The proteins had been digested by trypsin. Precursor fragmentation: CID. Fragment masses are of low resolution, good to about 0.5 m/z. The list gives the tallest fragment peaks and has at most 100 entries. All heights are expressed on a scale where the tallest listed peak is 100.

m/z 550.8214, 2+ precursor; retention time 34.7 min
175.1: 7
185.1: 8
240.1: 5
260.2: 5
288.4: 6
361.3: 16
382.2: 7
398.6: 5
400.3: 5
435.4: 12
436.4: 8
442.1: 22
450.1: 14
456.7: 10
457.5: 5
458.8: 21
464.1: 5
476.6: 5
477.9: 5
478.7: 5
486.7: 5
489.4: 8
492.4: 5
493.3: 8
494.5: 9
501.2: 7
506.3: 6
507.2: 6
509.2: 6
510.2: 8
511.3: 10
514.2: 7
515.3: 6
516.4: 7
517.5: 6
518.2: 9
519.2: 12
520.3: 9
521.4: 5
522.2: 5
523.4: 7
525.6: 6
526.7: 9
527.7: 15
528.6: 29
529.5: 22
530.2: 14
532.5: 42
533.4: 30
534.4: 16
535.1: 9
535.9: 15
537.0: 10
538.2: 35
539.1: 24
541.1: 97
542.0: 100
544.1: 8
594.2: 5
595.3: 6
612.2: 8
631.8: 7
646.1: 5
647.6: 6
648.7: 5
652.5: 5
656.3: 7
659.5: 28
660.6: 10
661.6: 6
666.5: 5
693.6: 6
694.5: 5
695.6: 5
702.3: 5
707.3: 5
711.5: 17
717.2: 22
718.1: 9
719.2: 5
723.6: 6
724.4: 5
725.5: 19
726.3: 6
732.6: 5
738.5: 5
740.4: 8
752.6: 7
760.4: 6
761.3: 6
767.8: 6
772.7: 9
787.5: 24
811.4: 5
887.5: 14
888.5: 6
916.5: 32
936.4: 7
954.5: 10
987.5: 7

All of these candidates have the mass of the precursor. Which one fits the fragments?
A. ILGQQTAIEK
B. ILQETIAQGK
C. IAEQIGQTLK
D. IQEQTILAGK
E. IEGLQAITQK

Answer C: IAEQIGQTLK.

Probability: 99%
Ions assigned:
| m/z | ion |
|---|---|
| 185.1 | b_2 |
| 260.2 | y_2 |
| 361.3 | y_3 |
| 442.1 | b_4 |
| 458.8 | y_8^2 |
| 489.4 | y_4 |
| 494.5 | y_9^2 |
| 542.0 | p-18^2 |
| 595.3 | b_6-17 |
| 659.5 | y_6 |
| 660.6 | y_6 M+1 |
| 740.4 | b_7 |
| 787.5 | y_7 |
| 916.5 | y_8 |
| 954.5 | b_9 |
| 987.5 | y_9 |